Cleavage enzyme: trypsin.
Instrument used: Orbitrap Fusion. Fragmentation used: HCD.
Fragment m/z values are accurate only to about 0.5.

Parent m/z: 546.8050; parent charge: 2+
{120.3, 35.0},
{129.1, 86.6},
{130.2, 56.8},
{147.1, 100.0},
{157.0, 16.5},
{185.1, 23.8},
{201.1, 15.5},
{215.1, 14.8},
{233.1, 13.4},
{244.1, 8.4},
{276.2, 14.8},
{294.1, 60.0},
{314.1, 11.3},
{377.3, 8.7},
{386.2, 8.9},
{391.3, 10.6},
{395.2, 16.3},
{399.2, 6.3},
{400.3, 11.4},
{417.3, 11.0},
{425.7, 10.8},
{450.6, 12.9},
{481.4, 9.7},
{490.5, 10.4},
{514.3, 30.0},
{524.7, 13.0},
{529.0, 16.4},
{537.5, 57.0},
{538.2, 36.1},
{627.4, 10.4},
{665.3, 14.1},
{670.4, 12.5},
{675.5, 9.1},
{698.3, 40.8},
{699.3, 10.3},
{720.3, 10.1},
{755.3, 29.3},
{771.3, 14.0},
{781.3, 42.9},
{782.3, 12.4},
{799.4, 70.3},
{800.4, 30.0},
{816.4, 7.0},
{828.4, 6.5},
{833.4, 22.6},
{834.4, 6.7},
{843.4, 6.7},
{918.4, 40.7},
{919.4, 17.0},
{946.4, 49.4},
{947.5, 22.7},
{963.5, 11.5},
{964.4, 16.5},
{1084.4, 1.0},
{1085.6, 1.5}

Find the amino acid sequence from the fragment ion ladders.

With a charge of 2+, the precursor at m/z 546.8050 amounts to 1091.595 Da as a neutral molecule.

Stepping through the y ions from the C-terminus, beginning from water plus a proton (19.018):
y1 147.1: +128.1 = K/Q
y2 294.1: +147.0 = F
y3 395.2: +101.1 = T
From the end of the y ladder to the whole peptide (MH+): 697.4 = residues not identified by this step

Beginning at a proton (1.007), read the b ions from the N-terminus:
b ion 399.2: +398.2 = residues not identified by this step
b ion 514.3: +115.1 = D
b ion 627.4: +113.1 = L/I
b ion 698.3: +70.9 = A
b ion 799.4: +101.1 = T
b ion 946.4: +147.0 = F
Beyond the last b ion, up to the whole peptide (MH+, less water): 128.2 = K/Q

Together the steps give [398.2 Da]DLATF(K/Q), with each open stretch written as its mass. L stands for leucine or isoleucine, which have the same mass.

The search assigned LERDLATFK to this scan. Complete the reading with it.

398.2 = LER (calculated 398.228)
The peptide's calculated mass is 1091.598 Da.

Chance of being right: 99%
What each peak is:
* 129.1 = y(1)-H2O
* 147.1 = y(1)
* 215.1 = a(2)
* 276.2 = y(2)-H2O
* 294.1 = y(2)
* 314.1 = b(5)^2+
* 395.2 = y(3)
* 399.2 = b(3)
* 400.3 = b(7)^2+
* 425.7 = y(7)^2+
* 490.5 = y(8)^2+
* 514.3 = b(4)
* 537.5 = precursor-H2O^2+
* 627.4 = b(5)
* 670.4 = a(6)
* 698.3 = b(6)
* 699.3 = b(6) isotope
* 781.3 = b(7)-H2O
* 782.3 = b(7)-H2O isotope
* 799.4 = b(7)
* 800.4 = b(7) isotope
* 946.4 = b(8)
* 947.5 = b(8) isotope